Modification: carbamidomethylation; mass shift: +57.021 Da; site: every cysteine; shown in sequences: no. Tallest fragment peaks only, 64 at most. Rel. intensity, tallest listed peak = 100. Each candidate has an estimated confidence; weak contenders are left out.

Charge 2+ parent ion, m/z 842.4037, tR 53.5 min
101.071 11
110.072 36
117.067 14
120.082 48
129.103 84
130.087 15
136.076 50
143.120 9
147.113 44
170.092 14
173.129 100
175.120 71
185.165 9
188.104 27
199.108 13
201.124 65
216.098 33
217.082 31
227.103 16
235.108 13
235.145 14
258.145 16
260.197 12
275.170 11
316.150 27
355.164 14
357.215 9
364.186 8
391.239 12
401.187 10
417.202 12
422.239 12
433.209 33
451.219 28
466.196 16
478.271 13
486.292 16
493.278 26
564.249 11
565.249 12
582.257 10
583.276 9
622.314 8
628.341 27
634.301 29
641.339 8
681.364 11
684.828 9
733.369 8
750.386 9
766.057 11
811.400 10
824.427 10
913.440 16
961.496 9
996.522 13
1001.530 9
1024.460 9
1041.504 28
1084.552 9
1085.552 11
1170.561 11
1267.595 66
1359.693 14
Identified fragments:
147.113  y1
275.170  y2
422.239  y3
493.278  y4
622.314  y5
750.386  y6
913.440  y7
1041.504  y8
1170.561  y9
1267.595  y10
634.301  y10 2+
684.828  y11 2+
201.124  b2
316.150  b3
417.202  b4
129.103  y1-H2O
130.087  y1-NH3
258.145  y2-NH3
1024.460  y8-NH3
173.129  a2
199.108  internal TP
217.082  internal DT
227.103  internal PE
355.164  internal PEQ
101.071  Imm-Q
120.082  Imm-F
136.076  Imm-Y
Interpretation: SLDTPEQYQEAFQK (highly likely, 90%)
Calculated monoisotopic mass: 1682.7788 Da
Error: +8.3 ppm
Explained intensity: 57%
Cleavages seen: 12 of 13
Organism: Homo sapiens
Measured neutral mass: 1682.793 Da
Residues the ladder does not order: S1-L2

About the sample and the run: Species sampled: Homo sapiens. MS2 fragmentation method: HCD.